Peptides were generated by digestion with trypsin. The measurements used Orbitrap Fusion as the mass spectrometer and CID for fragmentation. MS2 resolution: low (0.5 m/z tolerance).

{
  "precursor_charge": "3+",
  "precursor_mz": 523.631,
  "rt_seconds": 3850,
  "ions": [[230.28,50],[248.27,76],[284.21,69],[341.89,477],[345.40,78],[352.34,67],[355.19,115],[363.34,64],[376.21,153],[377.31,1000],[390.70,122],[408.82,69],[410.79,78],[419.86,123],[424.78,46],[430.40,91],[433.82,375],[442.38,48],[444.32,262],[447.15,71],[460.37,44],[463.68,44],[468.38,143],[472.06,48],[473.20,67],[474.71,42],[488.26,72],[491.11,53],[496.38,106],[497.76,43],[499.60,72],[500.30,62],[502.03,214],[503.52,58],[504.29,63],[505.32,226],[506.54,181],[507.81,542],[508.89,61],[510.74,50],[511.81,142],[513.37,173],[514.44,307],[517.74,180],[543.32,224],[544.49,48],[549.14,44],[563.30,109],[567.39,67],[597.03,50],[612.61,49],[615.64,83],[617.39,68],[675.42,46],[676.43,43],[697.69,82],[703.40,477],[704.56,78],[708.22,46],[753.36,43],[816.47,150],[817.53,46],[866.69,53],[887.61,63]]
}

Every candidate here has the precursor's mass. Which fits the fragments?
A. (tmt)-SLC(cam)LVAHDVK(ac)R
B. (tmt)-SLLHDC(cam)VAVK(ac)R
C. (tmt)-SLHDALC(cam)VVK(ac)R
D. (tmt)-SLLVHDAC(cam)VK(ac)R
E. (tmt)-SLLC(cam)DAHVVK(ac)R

The answer is C.

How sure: near certain
Peak annotations:
- 341.89: b4++
- 352.34: y5++
- 377.31: b5++
- 408.82: y6++
- 430.40: b2+
- 433.82: b6++
- 444.32: y3+
- 502.03: y8++
- 517.74: precursor-H2O+++
- 543.32: y4+
- 544.49: y4+ 13C
- 563.30: b8++
- 567.39: b3+
- 697.69: b10++
- 703.40: y5+
- 704.56: y5+ 13C
- 753.36: b5+
- 816.47: y6+
- 817.53: y6+ 13C
- 887.61: y7+